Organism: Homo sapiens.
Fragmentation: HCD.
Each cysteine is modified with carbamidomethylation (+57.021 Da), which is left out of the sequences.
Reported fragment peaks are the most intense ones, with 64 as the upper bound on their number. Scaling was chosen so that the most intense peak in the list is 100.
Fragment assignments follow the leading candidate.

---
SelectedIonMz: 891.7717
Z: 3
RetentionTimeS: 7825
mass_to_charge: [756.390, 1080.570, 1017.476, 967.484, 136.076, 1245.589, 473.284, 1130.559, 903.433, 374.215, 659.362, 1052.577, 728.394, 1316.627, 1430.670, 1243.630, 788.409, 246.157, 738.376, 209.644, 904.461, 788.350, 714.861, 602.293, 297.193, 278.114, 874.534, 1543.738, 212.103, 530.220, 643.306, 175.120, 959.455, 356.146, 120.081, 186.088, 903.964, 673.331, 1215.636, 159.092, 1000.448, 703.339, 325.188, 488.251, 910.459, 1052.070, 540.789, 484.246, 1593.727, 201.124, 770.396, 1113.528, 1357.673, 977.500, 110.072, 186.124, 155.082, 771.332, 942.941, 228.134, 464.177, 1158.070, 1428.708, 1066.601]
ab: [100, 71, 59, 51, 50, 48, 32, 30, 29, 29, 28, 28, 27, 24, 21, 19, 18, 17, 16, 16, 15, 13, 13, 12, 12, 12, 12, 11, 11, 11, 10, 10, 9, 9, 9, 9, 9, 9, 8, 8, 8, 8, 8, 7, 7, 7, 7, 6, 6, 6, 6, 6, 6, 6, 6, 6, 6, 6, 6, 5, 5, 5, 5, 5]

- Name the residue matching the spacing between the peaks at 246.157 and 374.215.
  A gap of 128.058 fits glutamine (Q), residue mass 128.059.

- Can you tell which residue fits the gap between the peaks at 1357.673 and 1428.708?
  A difference of 71.035 is observed; it matches alanine (A), residue mass 71.037.

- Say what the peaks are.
  246.157 y2 +RA, 374.215 y3 +Q, 473.284 y4 +V, 659.362 y5 +W, 788.409 y6 +E, 903.433 y7 +D, 1017.476 y8 +N, 1130.559 y9 +L, 1245.589 y10 +D, 1316.627 y11 +A, 1430.670 y12 +N, 1593.727 y13 +Y, 959.455 y17²⁺, 530.220 b4, 643.306 b5 +I, 756.390 b6 +I, 910.459 b8 +PG, 967.484 b9 +G, 484.246 b9²⁺, 1080.570 b10 +I, 540.789 b10²⁺, 1243.630 b11 +Y, 1357.673 b12 +N, 1428.708 b13 +A, 714.861 b13²⁺, 1543.738 b14 +D, 770.396 y6-H2O, 1000.448 y8-NH3, 1113.528 y9-NH3, 738.376 b6-H2O, 728.394 a6, 1052.577 a10, 1215.636 a11, 155.082 int(PG), 186.088 int(NA), 212.103 int(PGG), 228.134 int(LN), 278.114 int(YN), 325.188 int(IPGG), 464.177 int(YNAD), 488.251 int(PGGIY), 602.293 int(PGGIYN), 136.076 Imm-Y, 159.092 Imm-W

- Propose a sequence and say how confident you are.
  EEDRIIPGGIYNADLNDEWVQRA
Match confidence: 0.99

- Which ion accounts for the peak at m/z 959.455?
  The ion y17²⁺ gives the peak at m/z 959.455; it corresponds to the last 17 residues (PGGIYNADLNDEWVQRA), charge 2+.

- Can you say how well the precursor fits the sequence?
  From the calculated m/z, 891.7683, an error of +3.8 ppm follows.

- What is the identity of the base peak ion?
  The ion b6 gives the peak at m/z 756.390; it corresponds to the first 6 residues (EEDRII), charge 1+.